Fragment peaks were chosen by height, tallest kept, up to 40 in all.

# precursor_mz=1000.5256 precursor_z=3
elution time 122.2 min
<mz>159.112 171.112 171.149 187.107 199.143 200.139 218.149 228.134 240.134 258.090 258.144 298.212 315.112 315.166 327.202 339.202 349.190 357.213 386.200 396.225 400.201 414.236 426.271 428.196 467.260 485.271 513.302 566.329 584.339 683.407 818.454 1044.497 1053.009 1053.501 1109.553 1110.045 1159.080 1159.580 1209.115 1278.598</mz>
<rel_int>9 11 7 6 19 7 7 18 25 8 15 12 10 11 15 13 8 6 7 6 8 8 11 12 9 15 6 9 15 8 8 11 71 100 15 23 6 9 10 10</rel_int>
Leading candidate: VASVQVVVIPC[+57.0215]GITNALSEEDREALMAK (high, 90%)
PTMs: carbamidomethylation on C11 | Monoisotopic mass: 2998.5467 Da | Backbone bonds with an ion: 12 of 27 | Measured neutral mass: 2998.555 Da | Residues whose order the peaks leave open: V1-A2, P10-L17, S18-D21, R22-L25, A27-K28
Peaks accounted for:
mz,ion
159.112,int SV-28
171.112,b2
171.149,int VV-28
187.107,int SV
199.143,int VV
200.139,y2-18
218.149,y2
228.134,int VQ
240.134,b3-18
258.090,int PC[+57.0215]
258.144,b3
298.212,int VVV
315.112,int PC[+57.0215]G
315.166,int SVQ
327.202,int VQV
339.202,b4-18
349.190,y3
357.213,b4
386.200,int ASVQ
414.236,int SVQV
426.271,int VQVV
428.196,int IPC[+57.0215]G
467.260,b5-18
485.271,b5
566.329,b6-18
584.339,b6
683.407,b7
818.454,y7
1053.009,y19(2+)
1109.553,y20(2+)
1110.045,y20(2+)+i
1159.080,y21(2+)
1159.580,y21(2+)+i
1278.598,y11

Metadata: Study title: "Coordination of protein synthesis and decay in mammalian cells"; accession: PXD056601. Organism of origin: Mus musculus. Digestion protease: trypsin. The measurements used Orbitrap Exploris 480 as the mass spectrometer and HCD for fragmentation.